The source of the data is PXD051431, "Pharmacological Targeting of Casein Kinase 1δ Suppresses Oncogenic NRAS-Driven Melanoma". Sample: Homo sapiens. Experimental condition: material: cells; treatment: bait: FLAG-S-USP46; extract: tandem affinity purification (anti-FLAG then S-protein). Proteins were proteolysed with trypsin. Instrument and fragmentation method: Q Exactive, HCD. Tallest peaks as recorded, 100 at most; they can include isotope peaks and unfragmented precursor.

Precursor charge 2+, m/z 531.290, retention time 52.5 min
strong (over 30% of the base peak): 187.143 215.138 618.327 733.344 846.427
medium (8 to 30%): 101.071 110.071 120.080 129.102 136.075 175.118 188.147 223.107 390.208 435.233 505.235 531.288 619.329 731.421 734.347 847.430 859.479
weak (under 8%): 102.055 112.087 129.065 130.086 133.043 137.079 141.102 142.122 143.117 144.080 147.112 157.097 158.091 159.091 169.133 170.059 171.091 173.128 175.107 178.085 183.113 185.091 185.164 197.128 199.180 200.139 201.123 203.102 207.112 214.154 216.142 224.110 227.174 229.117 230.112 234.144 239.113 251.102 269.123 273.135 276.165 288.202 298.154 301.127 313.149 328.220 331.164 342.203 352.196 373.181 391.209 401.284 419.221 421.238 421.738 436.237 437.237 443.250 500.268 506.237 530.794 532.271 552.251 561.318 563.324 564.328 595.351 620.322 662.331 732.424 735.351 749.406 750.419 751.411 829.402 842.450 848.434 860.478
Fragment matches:
- y1 +R, 175.118
- y2 +L, 288.202
- y3 +L, 401.284
- y4 +C[Carbamidomethyl], 561.318
- y6 +IG, 731.421
- y7 +Q, 859.479
- b2 +TT, 203.102
- b3 +Q, 331.164
- y1-17, 158.091
- y7-17, 842.450
- b2-18, 185.091
- b3-18, 313.149
- a2, 175.107
- prec^2+, 531.288
- imm Q, 101.071
- imm R-17, 112.087
- imm C(cam), 133.043
- y6 iso1, 732.424
- y7 iso1, 860.478
Best match: TTQIGC[Carbamidomethyl]LLR (firm)
Modifications: carbamidomethylation on C6
Elemental formula: C44H80N14O14S
Calculated mass: 1060.5699 Da
Share of listed intensity explained: 16%
Organism: Homo sapiens
Order not fixed by the main ion series: I4-G5
Likely co-fragmented peptide: TLLDIDNTR (2+), giving b2 215.138, y2 276.165, b3 328.220, y3 390.208, b4 443.250, y4 505.235, y6 733.344, y7 846.427